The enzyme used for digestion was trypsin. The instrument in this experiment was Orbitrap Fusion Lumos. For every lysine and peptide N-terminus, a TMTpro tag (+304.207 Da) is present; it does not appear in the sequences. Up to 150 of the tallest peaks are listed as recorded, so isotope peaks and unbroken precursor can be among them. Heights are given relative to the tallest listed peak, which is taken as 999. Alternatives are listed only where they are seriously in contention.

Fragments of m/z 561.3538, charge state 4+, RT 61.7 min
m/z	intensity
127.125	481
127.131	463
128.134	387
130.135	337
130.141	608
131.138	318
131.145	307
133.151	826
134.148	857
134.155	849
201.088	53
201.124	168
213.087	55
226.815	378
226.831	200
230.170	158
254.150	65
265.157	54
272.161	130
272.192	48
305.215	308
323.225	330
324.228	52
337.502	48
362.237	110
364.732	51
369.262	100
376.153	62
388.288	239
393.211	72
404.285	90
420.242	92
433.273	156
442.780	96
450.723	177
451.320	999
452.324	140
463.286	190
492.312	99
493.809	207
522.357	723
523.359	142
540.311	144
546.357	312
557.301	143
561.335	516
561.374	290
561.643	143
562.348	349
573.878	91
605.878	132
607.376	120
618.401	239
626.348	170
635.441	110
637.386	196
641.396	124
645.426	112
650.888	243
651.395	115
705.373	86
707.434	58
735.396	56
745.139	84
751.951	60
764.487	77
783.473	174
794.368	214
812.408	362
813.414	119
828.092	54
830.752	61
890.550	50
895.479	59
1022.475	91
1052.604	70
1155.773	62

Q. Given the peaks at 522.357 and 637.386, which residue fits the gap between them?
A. Spacing 115.029 -> aspartate (D), residue mass 115.027.

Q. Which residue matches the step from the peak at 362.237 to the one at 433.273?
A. The spacing comes out at 71.036. That corresponds to alanine (A), residue mass 71.037.

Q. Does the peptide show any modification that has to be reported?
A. The answer is no.

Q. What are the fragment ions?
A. 451.320 is y1 +K | 522.357 is y2 +A | 637.386 is y3 +D | 362.237 is b1 +G | 433.273 is b2 +A | 546.357 is b3 +I | 645.426 is b4 +V | 618.401 is b7(2+) +TGK | 254.150 is internal VTA-H2O | 272.161 is internal VTA | 305.215 is intact tag | 127.125 is reporter | 127.131 is reporter | 128.134 is reporter | 130.135 is reporter | 130.141 is reporter | 131.138 is reporter | 131.145 is reporter | 133.151 is reporter | 134.148 is reporter | 134.155 is reporter | 452.324 is y1 iso1 | 523.359 is y2 iso1

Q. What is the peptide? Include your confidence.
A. GAIVTGKVTAVDAK
Chance of being right: 0.99
Could also be: none found

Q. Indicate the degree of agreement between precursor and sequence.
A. That is an error of -0.8 ppm, since the calculated m/z is 561.3542.

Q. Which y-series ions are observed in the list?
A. y1, y2 and y3.